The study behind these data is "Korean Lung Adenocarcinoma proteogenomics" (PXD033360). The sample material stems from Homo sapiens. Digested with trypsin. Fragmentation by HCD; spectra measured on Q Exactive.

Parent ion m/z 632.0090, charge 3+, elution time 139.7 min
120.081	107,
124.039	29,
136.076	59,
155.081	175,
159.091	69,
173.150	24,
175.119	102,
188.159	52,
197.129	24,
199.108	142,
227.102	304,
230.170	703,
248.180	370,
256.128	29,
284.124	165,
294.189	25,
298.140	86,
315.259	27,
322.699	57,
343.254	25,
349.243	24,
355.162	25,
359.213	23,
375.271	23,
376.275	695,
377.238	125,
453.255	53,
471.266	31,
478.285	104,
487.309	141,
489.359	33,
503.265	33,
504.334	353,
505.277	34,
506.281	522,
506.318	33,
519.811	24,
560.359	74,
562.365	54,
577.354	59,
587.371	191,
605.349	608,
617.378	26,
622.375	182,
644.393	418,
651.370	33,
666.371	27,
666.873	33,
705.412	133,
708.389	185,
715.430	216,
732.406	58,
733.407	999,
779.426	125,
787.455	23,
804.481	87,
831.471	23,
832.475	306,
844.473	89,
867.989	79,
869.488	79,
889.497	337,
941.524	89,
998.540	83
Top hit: [TMT6plex]-FEVQVGPEAGM[Oxidation]QK[TMT6plex] (prob. 0.99)
Chemical formula: C78[13C]8H138N18[15N]2O25S | Calculated mass: 1893.0072 Da | Mass error: -1.1 ppm | Matched intensity: 81% | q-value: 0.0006 | Observed mass: 1893.005 Da
Assigned peaks: 376.275: y(1), 504.334: y(2), 651.370: y(3), 708.389: y(4), 779.426: y(5), 503.265: y(7)^2, 377.238: b(1), 506.281: b(2), 605.349: b(3), 733.407: b(4), 832.475: b(5), 889.497: b(6), 487.309: y(2)-17, 587.371: y(3)-64, 644.393: y(4)-64, 715.430: y(5)-64, 844.473: y(6)-64, 941.524: y(7)-64, 471.266: y(7)-64^2, 998.540: y(8)-64, 349.243: a(1), 478.285: a(2), 577.354: a(3), 705.412: a(4), 804.481: a(5), 155.081: internal GP, 199.108: internal PE-28, 227.102: internal PE, 284.124: internal GPE, 298.140: internal PEA, 355.162: internal GPEA, 120.081: immonium F, 230.170: tag ion